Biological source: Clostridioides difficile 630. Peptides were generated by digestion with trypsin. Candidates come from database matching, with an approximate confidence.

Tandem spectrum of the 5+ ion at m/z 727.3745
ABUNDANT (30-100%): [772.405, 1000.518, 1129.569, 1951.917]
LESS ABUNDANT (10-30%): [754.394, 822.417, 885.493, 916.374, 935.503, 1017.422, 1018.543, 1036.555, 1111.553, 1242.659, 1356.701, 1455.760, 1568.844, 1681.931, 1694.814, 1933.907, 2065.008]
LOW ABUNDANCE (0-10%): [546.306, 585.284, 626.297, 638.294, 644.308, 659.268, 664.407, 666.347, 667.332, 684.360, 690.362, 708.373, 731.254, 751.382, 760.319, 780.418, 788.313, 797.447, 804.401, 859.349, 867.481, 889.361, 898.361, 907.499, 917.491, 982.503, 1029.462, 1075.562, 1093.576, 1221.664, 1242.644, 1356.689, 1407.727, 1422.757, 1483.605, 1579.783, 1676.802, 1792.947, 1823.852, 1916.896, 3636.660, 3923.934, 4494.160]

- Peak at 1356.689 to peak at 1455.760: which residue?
  The two peaks differ by 99.071; this matches valine (V), residue mass 99.068.

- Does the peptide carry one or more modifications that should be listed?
  No.

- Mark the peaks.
  y(6) 772.405
b(19) 1951.917
y(9) 1129.569
y(8) 1000.518
y(13) 1568.844
y(7) 885.493
b(9) 935.503
b(10)-H2O 1018.543
y(12) 1455.760
b(8) 822.417
b(19)-H2O 1933.907
y(6)-H2O 754.394
b(20) 2065.008
y(9)-H2O 1111.553
b(10) 1036.555
b(17) 1694.814
y(14) 1681.931
int. PEYVH 626.297
b(7) 708.373
b(16) 1579.783
y(8)-H2O 982.503
y(11) 1356.689
b(9)-H2O 917.491
b(11)-H2O 1075.562
b(12) 1221.664
b(17)-H2O 1676.802
y(7)-H2O 867.481
b(8)-H2O 804.401
b(11) 1093.576
b(18) 1823.852
y(4) 546.306
y(15)-NH3 1792.947
b(7)-H2O 690.362
b(14) 1407.727
y(10) 1242.644

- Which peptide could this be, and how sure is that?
  AIIHTGDNLTGKGEGDDEQIIVNLEDIPEYVHK - almost certain

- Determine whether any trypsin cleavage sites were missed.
  Cleavage did not occur after K12; the total is 1.

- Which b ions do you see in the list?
  b7, b8, b9, b10, b11, b12, b14, b16, b17, b18, b19 and b20.

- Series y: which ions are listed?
  y4, y6, y7, y8, y9, y10, y11, y12, y13 and y14.

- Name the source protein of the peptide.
  Tellurium resistance protein terD4 (terD4, Q187A9), residues 72 to 104.